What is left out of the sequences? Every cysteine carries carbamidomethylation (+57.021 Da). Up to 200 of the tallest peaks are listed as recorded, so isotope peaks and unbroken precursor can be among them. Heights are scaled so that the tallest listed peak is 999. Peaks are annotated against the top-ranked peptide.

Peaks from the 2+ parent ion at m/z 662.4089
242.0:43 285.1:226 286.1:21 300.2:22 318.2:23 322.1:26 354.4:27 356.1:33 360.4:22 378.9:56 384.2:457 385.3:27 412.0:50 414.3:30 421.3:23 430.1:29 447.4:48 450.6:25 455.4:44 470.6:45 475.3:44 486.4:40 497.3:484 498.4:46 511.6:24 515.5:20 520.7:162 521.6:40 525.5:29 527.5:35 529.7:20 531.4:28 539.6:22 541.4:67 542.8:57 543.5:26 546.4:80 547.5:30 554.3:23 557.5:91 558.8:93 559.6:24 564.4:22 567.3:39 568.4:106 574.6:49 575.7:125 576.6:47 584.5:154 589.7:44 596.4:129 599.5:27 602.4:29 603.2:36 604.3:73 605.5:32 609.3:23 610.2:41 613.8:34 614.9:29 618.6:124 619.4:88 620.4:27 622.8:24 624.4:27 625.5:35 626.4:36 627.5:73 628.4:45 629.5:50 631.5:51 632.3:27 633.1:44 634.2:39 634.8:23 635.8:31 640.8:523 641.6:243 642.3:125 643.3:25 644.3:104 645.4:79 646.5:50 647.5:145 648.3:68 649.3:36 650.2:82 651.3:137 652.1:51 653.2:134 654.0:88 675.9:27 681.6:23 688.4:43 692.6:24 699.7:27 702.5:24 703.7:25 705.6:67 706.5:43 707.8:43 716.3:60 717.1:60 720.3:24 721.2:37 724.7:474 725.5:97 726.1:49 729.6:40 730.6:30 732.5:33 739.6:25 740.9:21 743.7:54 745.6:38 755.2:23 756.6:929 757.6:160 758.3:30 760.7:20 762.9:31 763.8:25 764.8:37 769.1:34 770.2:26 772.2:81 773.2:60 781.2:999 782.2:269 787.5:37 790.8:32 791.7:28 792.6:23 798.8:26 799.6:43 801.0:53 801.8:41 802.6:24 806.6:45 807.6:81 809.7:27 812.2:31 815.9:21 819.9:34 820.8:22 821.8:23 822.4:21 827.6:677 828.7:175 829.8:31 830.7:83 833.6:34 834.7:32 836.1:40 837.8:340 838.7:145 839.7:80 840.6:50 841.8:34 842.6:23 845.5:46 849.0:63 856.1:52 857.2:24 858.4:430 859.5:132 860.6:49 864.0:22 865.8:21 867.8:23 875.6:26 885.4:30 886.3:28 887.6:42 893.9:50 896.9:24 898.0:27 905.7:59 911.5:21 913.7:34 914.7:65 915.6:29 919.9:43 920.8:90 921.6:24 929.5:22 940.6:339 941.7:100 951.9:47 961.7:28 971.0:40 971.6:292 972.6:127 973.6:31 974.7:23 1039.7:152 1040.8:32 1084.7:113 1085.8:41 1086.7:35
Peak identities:
  546.4 y5
  756.6 y7 +PI
  827.6 y8 +A
  940.6 y9 +L
  1039.7 y10 +V
  584.5 y11++ +Q
  285.1 b2 +[Carbamyl]-LQ
  384.2 b3 +V
  497.3 b4 +L
  568.4 b5 +A
  385.3 b3 isotope
  498.4 b4 isotope
  547.5 y5 isotope
  757.6 y7 isotope
  828.7 y8 isotope
  941.7 y9 isotope
  1040.8 y10 isotope
Peptide candidates:
1. [Carbamyl]-LQVLAPIVSGRK (85%)
Elemental formula: C59H106N18O16 | Theoretical neutral mass: 1322.8034 Da | Mass error: -0.1 ppm | Matched intensity: 26% | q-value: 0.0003 | Source protein: UvrABC system protein A (uvrA, O34863) | Protein positions: 150-161 | Taxon: Bacillus subtilis | Observed mass: 1322.803 Da | Stretches of unproven order: P6-I7, V8-K12

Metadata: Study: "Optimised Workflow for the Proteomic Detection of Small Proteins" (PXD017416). The sample originates from Bacillus subtilis subsp. subtilis str. 168. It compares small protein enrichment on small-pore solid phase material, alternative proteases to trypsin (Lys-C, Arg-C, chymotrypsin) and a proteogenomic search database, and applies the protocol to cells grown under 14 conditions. Sample details: strain: 168 trp+; material: cells; extract: Lys-C digest; method: LTQ Orbitrap Elite, CID. Enzyme: trypsin. Fragmentation | CID. Fragment m/z values are accurate only to about 0.5.